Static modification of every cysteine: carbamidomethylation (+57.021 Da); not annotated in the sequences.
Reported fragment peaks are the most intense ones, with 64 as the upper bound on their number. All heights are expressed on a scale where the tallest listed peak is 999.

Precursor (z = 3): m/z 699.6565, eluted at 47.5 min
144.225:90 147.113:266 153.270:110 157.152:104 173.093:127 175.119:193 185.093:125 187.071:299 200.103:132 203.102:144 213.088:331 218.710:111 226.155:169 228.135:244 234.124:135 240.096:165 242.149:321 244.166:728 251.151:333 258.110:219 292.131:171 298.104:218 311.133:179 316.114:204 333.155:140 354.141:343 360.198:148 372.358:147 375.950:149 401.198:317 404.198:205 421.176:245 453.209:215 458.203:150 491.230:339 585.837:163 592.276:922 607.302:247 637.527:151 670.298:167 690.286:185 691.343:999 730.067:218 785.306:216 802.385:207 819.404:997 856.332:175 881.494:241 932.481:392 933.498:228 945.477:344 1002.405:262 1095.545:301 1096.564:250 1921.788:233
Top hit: ETEGEEQAQYLQVTSCPK (confidence 99%)
Chemical formula: C87H137N23O35S; Calculated mass: 2095.9368 Da; Precursor mass error: +5.2 ppm; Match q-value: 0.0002; Taxon: Mus musculus; Observed mass: 2095.948 Da; Order not shown by the fragments: E1-Q9
Peak labels: 147.113 = y1; 187.071 = int EG; 200.103 = int QA; 203.102 = a2; 213.088 = b2-18; 226.155 = y2-18; 228.135 = int QV; 240.096 = int EQ-18; 242.149 = int LQ; 244.166 = y2; 258.110 = int EQ; 292.131 = int QY; 298.104 = int EGE-18; 316.114 = int EGE; 401.198 = y7-18(2+); 404.198 = y3; 491.230 = y4; 592.276 = y5; 691.343 = y6; 785.306 = b7-18; 802.385 = y7-17; 819.404 = y7; 856.332 = b8-18; 932.481 = y8; 1002.405 = b9; 1095.545 = y9

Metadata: Sample from Mus musculus. Recorded for this sample: material: brain tryptic digest; dose: 100 ng peptide injected. Digest: trypsin. Instrument = Q Exactive; fragmentation = HCD.